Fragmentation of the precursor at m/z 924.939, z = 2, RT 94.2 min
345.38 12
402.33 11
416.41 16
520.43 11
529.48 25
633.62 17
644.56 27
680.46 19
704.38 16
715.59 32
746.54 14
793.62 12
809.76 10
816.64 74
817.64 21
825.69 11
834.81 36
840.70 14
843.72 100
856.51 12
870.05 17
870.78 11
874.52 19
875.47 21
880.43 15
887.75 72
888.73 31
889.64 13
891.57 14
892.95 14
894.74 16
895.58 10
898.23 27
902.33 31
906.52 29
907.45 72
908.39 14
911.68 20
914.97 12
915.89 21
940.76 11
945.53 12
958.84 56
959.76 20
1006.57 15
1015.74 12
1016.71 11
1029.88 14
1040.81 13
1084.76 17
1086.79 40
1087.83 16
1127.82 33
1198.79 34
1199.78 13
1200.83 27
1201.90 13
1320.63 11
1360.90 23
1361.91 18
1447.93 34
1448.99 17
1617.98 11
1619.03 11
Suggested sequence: C[Propionamide]GGLSC[Carbamidomethyl]NGAAATADLALGR (confidence 70%); something else (confidence 30%)
Neutral mass: 1847.863 Da
Interpreted peaks:
y3	345.38
y4	416.41
y5	529.48
y6	644.56
y7	715.59
y8	816.64
y9	887.75
y10	958.84
y11	1029.88
y12	1086.79
y13	1200.83
y14	1360.90
y15	1447.93
y17	1617.98
y17++	809.76
b4	402.33
b9	891.57
b14	1320.63
b7-NH3	746.54
b9-NH3	874.52
b10-NH3	945.53
y8 isotope	817.64
y9 isotope	888.73
y10 isotope	959.76
y12 isotope	1087.83
y13 isotope	1201.90
y14 isotope	1361.91
y15 isotope	1448.99
y17 isotope	1619.03

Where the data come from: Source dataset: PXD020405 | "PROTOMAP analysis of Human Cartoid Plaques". The sample originates from Homo sapiens. The sample: material: carotid atherosclerotic plaque tissue; clinical group: carotid atherosclerosis; method: SDS-PAGE in-gel tryptic digest, label-free LC-MS/MS; fraction: gel band 2. enzyme=trypsin. Fragmentation was done with CID. Fragments were measured at unit resolution, so match them within 0.5 m/z.